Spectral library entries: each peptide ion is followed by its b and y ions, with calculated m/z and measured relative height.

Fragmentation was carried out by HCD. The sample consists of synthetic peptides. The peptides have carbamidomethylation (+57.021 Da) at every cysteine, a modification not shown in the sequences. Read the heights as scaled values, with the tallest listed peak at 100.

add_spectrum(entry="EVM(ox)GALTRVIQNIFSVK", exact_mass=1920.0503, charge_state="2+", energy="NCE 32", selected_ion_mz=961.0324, peakList=[(147.113, 79, "y1"), (229.118, 21, "b2"), (246.181, 56, "y2"), (333.213, 100, "y3"), (480.282, 91, "y4"), (487.260, 4, "b9^2"), (504.212, 14, "b5"), (524.313, 6, "y9^2"), (543.802, 4, "b10^2"), (593.366, 21, "y5"), (602.364, 12, "y10^2"), (607.832, 32, "b11^2"), (617.296, 11, "b6"), (664.853, 78, "b12^2"), (707.409, 34, "y6"), (709.430, 6, "y12^2"), (721.395, 40, "b13^2"), (744.948, 5, "y13^2"), (773.459, 14, "y14^2"), (794.929, 5, "b14^2"), (835.467, 16, "y7"), (838.445, 12, "b15^2"), (846.977, 20, "y15^2"), (874.445, 16, "b8"), (896.511, 17, "y16^2"), (948.551, 8, "y8"), (973.514, 18, "b9"), (1047.620, 7, "y9"), (1086.598, 41, "b10"), (1203.721, 7, "y10"), (1214.656, 32, "b11"), (1304.769, 8, "y11"), (1328.699, 27, "b12"), (1417.853, 6, "y12"), (1441.783, 24, "b13"), (1545.911, 8, "y14"), (1588.852, 24, "b14"), (1675.884, 13, "b15"), (1774.952, 8, "b16")])

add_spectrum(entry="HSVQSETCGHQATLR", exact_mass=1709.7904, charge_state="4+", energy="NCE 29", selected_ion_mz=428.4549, peakList=[(175.119, 37, "y1"), (225.098, 58, "b2"), (226.616, 18, "b4^2"), (288.203, 9, "y2"), (324.167, 58, "b3"), (363.206, 26, "y6^2"), (389.251, 18, "y3"), (391.717, 33, "y7^2"), (452.225, 39, "b4"), (460.288, 56, "y4"), (463.218, 17, "y12^3"), (471.732, 58, "y8^2"), (522.256, 100, "y9^2"), (539.257, 7, "b5"), (586.777, 6, "y10^2"), (588.346, 61, "y5"), (630.294, 17, "y11^2"), (725.405, 18, "y6"), (782.427, 53, "y7"), (942.457, 10, "y8")])

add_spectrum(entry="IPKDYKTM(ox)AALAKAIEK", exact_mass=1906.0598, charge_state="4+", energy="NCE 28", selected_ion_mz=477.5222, peakList=[(147.113, 10, "y1"), (211.144, 4, "b2"), (230.642, 2, "y4^2"), (276.155, 3, "y2"), (294.689, 2, "y5^2"), (330.208, 2, "y6^2"), (339.239, 1, "b3"), (386.750, 1, "y7^2"), (388.222, 1, "y11^3"), (389.239, 4, "y3"), (423.740, 1, "b7^2"), (454.266, 10, "b4"), (457.787, 2, "y9^2"), (460.277, 10, "y4"), (485.274, 25, "y13^3"), (506.950, 2, "b14^3"), (523.617, 8, "y14^3"), (531.305, 2, "y10^2"), (532.776, 1, "b9^2"), (544.644, 2, "b15^3"), (566.315, 28, "y15^3"), (568.294, 6, "b10^2"), (581.829, 7, "y11^2"), (587.659, 3, "b16^3"), (588.372, 4, "y5"), (598.666, 100, "y16^3"), (624.836, 3, "b11^2"), (645.876, 2, "y12^2"), (659.409, 5, "y6"), (727.408, 5, "y13^2"), (745.424, 1, "b6"), (772.493, 5, "y7"), (784.921, 13, "y14^2"), (843.530, 2, "y8"), (848.969, 3, "y15^2"), (914.567, 1, "y9")])

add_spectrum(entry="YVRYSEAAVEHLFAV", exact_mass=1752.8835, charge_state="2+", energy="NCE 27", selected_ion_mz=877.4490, peakList=[(189.123, 1, "y2"), (520.264, 2, "b9^2"), (584.785, 4, "b10^2"), (586.335, 7, "y5"), (653.315, 94, "b11^2"), (709.857, 100, "b12^2"), (715.377, 4, "y6"), (783.391, 71, "b13^2"), (798.378, 4, "b6"), (818.910, 70, "b14^2"), (940.452, 3, "b8"), (1039.521, 10, "b9"), (1168.563, 29, "b10"), (1305.622, 7, "b11")])

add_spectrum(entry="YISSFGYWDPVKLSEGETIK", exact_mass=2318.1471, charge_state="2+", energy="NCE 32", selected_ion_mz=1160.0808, peakList=[(147.113, 17, "y1"), (260.197, 15, "y2"), (277.155, 32, "b2"), (361.245, 21, "y3"), (364.187, 12, "b3"), (451.219, 5, "b4"), (547.309, 23, "y5"), (598.287, 3, "b5"), (600.845, 8, "y11^2"), (655.309, 6, "b6"), (658.359, 2, "y12^2"), (676.351, 13, "y6"), (751.398, 6, "y13^2"), (763.383, 39, "y7"), (818.372, 8, "b7"), (832.930, 8, "y14^2"), (861.441, 20, "y15^2"), (876.467, 25, "y8"), (934.975, 18, "y16^2"), (978.491, 15, "y17^2"), (1004.562, 23, "y9"), (1022.007, 39, "y18^2"), (1078.549, 6, "y19^2"), (1103.631, 3, "y10"), (1119.478, 14, "b9"), (1200.683, 100, "y11"), (1315.710, 27, "y12"), (1501.790, 20, "y13"), (1556.778, 2, "b13"), (1721.875, 7, "y15")])

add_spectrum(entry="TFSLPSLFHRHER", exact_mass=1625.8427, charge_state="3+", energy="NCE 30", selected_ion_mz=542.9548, peakList=[(175.119, 8, "y1"), (249.123, 13, "b2"), (336.155, 5, "b3"), (441.220, 2, "y3"), (441.228, 2, "y6^2"), (589.812, 52, "y9^2"), (646.355, 10, "y10^2"), (689.871, 100, "y11^2"), (763.405, 6, "y12^2")])

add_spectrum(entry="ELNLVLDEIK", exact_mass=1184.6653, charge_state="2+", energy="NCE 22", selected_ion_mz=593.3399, peakList=[(147.113, 9, "y1"), (243.134, 19, "b2"), (260.197, 6, "y2"), (357.177, 17, "b3"), (389.239, 4, "y3"), (415.255, 1, "y7^2"), (470.261, 12, "b4"), (472.277, 8, "y8^2"), (504.266, 26, "y4"), (528.819, 3, "y9^2"), (569.329, 9, "b5"), (617.350, 100, "y5"), (682.413, 2, "b6"), (716.419, 85, "y6"), (797.440, 1, "b7"), (829.503, 21, "y7"), (926.483, 3, "b8"), (943.546, 43, "y8"), (1039.567, 1, "b9"), (1056.630, 1, "y9")])

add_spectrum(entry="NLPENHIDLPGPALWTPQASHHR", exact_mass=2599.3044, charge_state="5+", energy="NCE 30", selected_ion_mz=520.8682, peakList=[(175.119, 10, "y1"), (228.134, 17, "b2"), (278.144, 2, "y7^3"), (312.178, 8, "y2"), (325.187, 1, "b3"), (368.186, 6, "y6^2"), (416.712, 100, "y7^2"), (435.227, 5, "y11^3"), (449.237, 5, "y3"), (467.236, 39, "y8^2"), (467.578, 20, "y12^3"), (518.936, 9, "y14^3"), (523.767, 4, "b9^2"), (536.269, 16, "y4"), (560.276, 28, "y9^2"), (572.293, 2, "b10^2"), (600.804, 15, "b11^2"), (607.306, 22, "y5"), (616.818, 19, "y10^2"), (649.330, 4, "b12^2"), (652.336, 12, "y11^2"), (684.849, 1, "b13^2"), (700.863, 12, "y12^2"), (729.373, 11, "y13^2"), (735.365, 11, "y6"), (777.900, 16, "y14^2"), (832.417, 64, "y7"), (834.431, 2, "b15^2"), (834.442, 2, "y15^2"), (933.465, 19, "y8"), (1046.526, 10, "b9"), (1119.544, 5, "y9"), (1200.601, 5, "b11")])

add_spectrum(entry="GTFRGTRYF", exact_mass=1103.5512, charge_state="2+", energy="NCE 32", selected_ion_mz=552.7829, peakList=[(159.076, 20, "b2"), (166.086, 38, "y1"), (260.137, 4, "b5^2"), (329.150, 30, "y2"), (388.712, 85, "b7^2"), (400.214, 7, "y6^2"), (462.246, 22, "b4"), (470.243, 38, "b8^2"), (473.748, 13, "y7^2"), (485.251, 7, "y3"), (586.298, 9, "y4"), (620.315, 11, "b6"), (643.320, 100, "y5")])

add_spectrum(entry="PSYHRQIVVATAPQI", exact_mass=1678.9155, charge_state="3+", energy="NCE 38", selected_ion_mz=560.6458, peakList=[(132.102, 22, "y1"), (185.092, 6, "b2"), (260.160, 5, "y2"), (348.155, 2, "b3"), (357.213, 14, "y3"), (385.191, 27, "b6^2"), (441.733, 68, "b7^2"), (485.214, 2, "b4"), (491.267, 100, "b8^2"), (540.801, 69, "b9^2"), (576.320, 34, "b10^2"), (626.844, 11, "b11^2"), (641.315, 3, "b5"), (662.362, 7, "b12^2"), (769.374, 6, "b6"), (882.458, 9, "b7"), (981.526, 18, "b8"), (1080.595, 5, "b9"), (1151.632, 5, "b10"), (1323.717, 4, "b12")])

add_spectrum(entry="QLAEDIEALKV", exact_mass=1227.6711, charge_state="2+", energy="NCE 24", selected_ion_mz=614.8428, peakList=[(118.086, 7, "y1"), (242.150, 41, "b2"), (246.181, 80, "y2"), (313.187, 11, "b3"), (359.265, 13, "y3"), (430.302, 20, "y4"), (458.753, 5, "y8^2"), (494.271, 15, "y9^2"), (550.814, 5, "y10^2"), (556.303, 9, "b10^2"), (557.257, 2, "b5"), (559.345, 35, "y5"), (672.429, 19, "y6"), (787.456, 55, "y7"), (799.383, 5, "b7"), (870.420, 12, "b8"), (916.499, 38, "y8"), (983.504, 17, "b9"), (987.536, 100, "y9"), (1100.620, 7, "y10")])